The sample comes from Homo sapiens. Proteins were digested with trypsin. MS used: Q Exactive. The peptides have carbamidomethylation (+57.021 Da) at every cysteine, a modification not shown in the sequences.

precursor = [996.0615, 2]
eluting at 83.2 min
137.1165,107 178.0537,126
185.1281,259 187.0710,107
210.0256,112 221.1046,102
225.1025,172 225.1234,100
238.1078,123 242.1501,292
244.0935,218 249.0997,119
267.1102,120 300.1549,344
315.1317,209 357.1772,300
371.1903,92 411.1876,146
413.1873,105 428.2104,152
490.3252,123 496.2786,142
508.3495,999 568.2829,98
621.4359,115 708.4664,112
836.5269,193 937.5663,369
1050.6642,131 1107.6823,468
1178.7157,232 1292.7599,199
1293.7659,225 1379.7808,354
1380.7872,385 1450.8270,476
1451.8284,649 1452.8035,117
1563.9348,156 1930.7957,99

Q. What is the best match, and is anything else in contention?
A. LQDALASNAGLTQSIPILR[Label:13C(6)15N(4)]
How sure: very strong, 99%

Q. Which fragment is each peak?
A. y1 at 185.13 | internal DA at 187.07 | b2-NH3 at 225.12 | b2 at 242.15 | internal QD at 244.09 | internal DAL at 300.15 | internal QDA at 315.13 | b3 at 357.18 | b4-NH3 at 411.19 | b4 at 428.21 | y4 at 508.35 | y5 at 621.44 | y6 at 708.47 | y7 at 836.53 | y8 at 937.57 | y9 at 1050.66 | y10 at 1107.68 | y11 at 1178.72 | y12 at 1292.76 | y12 M+1 at 1293.77 | y13 at 1379.78 | y13 M+1 at 1380.79 | y14 at 1450.83 | y14 M+1 at 1451.83

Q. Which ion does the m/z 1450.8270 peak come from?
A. m/z 1450.8270 is assigned as y14, that is, the last 14 residues (ASNAGLTQSIPILR), charge 1+.

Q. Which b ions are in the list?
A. b2, b3 and b4.

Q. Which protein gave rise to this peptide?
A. Protein PRRC2B (PRRC2B, Q5JSZ5), residues 1813 to 1831.